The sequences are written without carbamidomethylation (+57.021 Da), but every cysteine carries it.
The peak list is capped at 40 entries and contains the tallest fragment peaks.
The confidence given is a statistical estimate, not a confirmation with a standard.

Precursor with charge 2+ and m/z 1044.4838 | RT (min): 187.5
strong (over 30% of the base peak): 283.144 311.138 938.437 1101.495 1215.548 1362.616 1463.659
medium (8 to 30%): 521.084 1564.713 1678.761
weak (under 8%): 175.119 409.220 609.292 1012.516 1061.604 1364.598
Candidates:
#1 YFVNTTFNYPTMAEAYR [0.99]
PTMs: none | Molecular formula: C97H134N22O28S | Precursor error: +3.4 ppm | Backbone bonds with an ion: 11 of 16 | Source protein: Soluble pyridine nucleotide transhydrogenase (sthA, Q88KY8) | Taxon: Pseudomonas putida
Interpreted peaks: 175.119 is y1, 409.220 is y3, 609.292 is y5, 938.437 is y8, 1101.495 is y9, 1215.548 is y10, 1362.616 is y11, 1463.659 is y12, 1564.713 is y13, 1678.761 is y14, 311.138 is b2, 283.144 is a2

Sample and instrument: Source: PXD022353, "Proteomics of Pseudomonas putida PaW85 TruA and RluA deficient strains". The biological source of the sample is Pseudomonas putida KT2440. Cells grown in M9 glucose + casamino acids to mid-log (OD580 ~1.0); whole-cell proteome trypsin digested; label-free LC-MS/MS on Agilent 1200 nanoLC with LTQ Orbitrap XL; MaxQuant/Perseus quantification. Proteolysis was carried out with trypsin. Instrument of acquisition: LTQ Orbitrap XL.